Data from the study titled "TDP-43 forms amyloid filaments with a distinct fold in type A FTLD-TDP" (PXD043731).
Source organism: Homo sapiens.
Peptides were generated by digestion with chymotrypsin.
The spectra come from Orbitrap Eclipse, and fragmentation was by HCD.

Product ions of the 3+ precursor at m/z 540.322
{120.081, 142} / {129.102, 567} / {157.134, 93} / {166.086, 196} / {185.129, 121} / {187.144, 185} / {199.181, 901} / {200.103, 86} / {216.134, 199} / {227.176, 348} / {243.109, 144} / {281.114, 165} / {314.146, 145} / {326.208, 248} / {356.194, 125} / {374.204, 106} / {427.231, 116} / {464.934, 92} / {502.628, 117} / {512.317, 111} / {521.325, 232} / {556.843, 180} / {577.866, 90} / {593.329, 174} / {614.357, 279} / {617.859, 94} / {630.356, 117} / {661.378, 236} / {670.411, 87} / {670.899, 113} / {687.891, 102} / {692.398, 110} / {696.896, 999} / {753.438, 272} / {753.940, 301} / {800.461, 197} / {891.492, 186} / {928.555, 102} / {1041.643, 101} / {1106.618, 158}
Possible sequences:
1. LLASKSKGAAVKLADF (secure, 99%)
Modified residues: none
Formula: C74H127N19O21
Intensity explained: 63%
Bonds covered: 11 of 15
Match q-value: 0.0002
Taxon: Homo sapiens
Residues the ladder does not order: S6-K7, G8-A10, L13-A14
Assigned peaks: y1 = 166.09, y2 = 281.11, y5 = 593.33, y6 = 692.40, y9 = 891.49, y11 = 1106.62, y12²⁺ = 617.86, y13²⁺ = 661.38, y14²⁺ = 696.90, y14³⁺ = 464.93, y15²⁺ = 753.44, y15³⁺ = 502.63, b2 = 227.18, b12²⁺ = 577.87, y14-H2O²⁺ = 687.89, a2 = 199.18, int LA-CO = 157.13, int LA = 185.13, int GAA = 200.10, int SK = 216.13, int ASKS = 374.20, imm. F = 120.08, y15²⁺ iso1 = 753.94